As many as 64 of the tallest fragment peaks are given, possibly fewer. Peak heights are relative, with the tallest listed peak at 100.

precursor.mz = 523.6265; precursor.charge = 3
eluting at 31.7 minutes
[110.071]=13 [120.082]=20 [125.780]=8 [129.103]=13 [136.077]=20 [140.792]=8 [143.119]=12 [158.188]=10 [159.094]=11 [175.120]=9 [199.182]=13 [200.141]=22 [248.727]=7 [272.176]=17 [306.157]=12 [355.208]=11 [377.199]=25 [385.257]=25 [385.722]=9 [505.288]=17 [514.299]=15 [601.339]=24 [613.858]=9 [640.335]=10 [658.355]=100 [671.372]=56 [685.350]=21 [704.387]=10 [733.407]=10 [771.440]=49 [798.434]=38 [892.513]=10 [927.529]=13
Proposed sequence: NLDRWLLGSELPR (99%)
Modified residues: none
Molecular formula: C70H113N21O20
Calculated monoisotopic mass: 1567.8471 Da
Precursor mass error: +6.7 ppm
Intensity explained: 63%
Bonds covered: 10 of 12
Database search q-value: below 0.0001
Protein: Cobyrinate a,c-diamide synthase (cbiA, A0A8S0WZD9)
Protein positions: 60-72
Protein's organism: Acididesulfobacillus acetoxydans
Residues the ladder does not order: N1-L2, R4-W5
Ion assignments: 175.120 = y1 | 272.176 = y2 | 385.257 = y3 | 514.299 = y4 | 601.339 = y5 | 658.355 = y6 | 771.440 = y7 | 613.858 = y10++ | 671.372 = y11++ | 685.350 = b5 | 798.434 = b6 | 640.335 = y6-H2O | 200.141 = a2 | 159.094 = Imm-W

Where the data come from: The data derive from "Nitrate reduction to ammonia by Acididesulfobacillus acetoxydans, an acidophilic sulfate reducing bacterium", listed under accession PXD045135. Sample source (organism): Acididesulfobacillus acetoxydans. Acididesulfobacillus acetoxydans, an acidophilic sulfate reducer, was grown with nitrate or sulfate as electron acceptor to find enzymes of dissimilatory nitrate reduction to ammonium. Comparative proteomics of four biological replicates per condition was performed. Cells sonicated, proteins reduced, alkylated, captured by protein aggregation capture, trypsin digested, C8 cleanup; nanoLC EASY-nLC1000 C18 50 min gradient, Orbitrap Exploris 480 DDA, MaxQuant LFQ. The proteins underwent trypsin digestion. Fragmentation was carried out by HCD, with Orbitrap Exploris 480 as the instrument.